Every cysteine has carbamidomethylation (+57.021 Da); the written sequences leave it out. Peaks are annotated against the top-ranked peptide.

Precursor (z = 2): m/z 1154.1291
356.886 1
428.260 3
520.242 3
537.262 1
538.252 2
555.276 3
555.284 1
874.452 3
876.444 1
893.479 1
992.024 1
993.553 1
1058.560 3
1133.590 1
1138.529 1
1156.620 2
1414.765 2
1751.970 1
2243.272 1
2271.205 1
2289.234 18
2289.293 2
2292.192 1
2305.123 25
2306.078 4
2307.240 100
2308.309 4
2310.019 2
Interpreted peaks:
y4: 428.260
y8: 874.452
y10 +AI: 1058.560
y14: 1414.765
y19(2+): 992.024
b5: 555.276
b8 +PLQ: 893.479
b5-H2O: 537.262
b5-NH3: 538.252
b8-NH3: 876.444
b11-NH3: 1133.590
precursor: 2307.240
Interpretation: QPVTEPLQSGIVAIDAM[+15.9949]IPVGR
Match confidence: probable, 90%
Other candidates: none found
Theoretical neutral mass: 2306.2304 Da
Error: +5.7 ppm
Matched intensity: 63%
Protein: ATP synthase subunit alpha (atpA, A0A3M7L6V7)
Position in protein: 142-163
Protein's organism: Chryseobacterium nematophagum
Measured neutral mass: 2306.244 Da

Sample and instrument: In terms of species, the sample is from Chryseobacterium nematophagum. The protein sample was treated with trypsin for digestion. Acquired on timsTOF HT.